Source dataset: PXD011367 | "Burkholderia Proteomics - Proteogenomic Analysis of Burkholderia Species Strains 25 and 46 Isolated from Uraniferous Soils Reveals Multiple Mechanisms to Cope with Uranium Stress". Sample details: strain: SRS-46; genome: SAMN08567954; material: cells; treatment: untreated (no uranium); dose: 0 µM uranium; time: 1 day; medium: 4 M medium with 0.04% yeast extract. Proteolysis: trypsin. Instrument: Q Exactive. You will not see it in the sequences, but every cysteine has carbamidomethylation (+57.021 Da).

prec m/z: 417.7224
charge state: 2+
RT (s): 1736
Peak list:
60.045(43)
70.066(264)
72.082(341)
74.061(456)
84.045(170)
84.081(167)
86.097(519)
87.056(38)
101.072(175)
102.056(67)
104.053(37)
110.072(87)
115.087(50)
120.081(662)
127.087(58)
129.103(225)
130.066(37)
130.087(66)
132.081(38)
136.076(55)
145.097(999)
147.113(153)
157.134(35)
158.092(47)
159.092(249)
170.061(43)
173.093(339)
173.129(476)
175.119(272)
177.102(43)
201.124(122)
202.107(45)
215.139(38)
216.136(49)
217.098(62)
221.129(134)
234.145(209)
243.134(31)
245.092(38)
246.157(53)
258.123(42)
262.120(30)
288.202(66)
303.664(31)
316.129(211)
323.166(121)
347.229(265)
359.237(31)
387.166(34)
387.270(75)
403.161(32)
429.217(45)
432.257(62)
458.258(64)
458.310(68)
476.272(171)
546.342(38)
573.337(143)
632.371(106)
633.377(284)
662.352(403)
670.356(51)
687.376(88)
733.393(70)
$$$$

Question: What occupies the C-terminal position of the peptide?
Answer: The residue is lysine (K).

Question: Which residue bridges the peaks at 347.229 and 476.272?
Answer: The gap equals 129.043 and corresponds to glutamate (E), which has a residue mass of 129.043.

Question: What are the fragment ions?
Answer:
- 147.113: y1
- 234.145: y2
- 347.229: y3
- 476.272: y4
- 662.352: y5
- 733.393: y6
- 173.093: b2
- 129.103: y1-H2O
- 130.087: y1-NH3
- 216.136: y2-H2O
- 458.258: y4-H2O
- 323.166: y5-NH3++
- 74.061: a1
- 145.097: a2
- 173.129: int(LS-CO)
- 201.124: int(LS)
- 215.139: int(EL-CO)
- 243.134: int(EL)
- 258.123: int(AW)
- 316.129: int(WE)
- 387.166: int(AWE)
- 429.217: int(WEL)
- 60.045: immonium S
- 84.045: immonium E-H2O
- 84.081: immonium K-NH3
- 86.097: immonium L/I
- 102.056: immonium E
- 159.092: immonium W

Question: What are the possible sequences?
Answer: TAWELSK
Confidence: firm, 99%

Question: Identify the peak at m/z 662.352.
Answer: m/z 662.352 is y5: the last 5 residues (WELSK), charge 1+.

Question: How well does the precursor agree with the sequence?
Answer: The theoretical m/z is 417.7214, which gives an error of +2.3 ppm.

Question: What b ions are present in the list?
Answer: b2.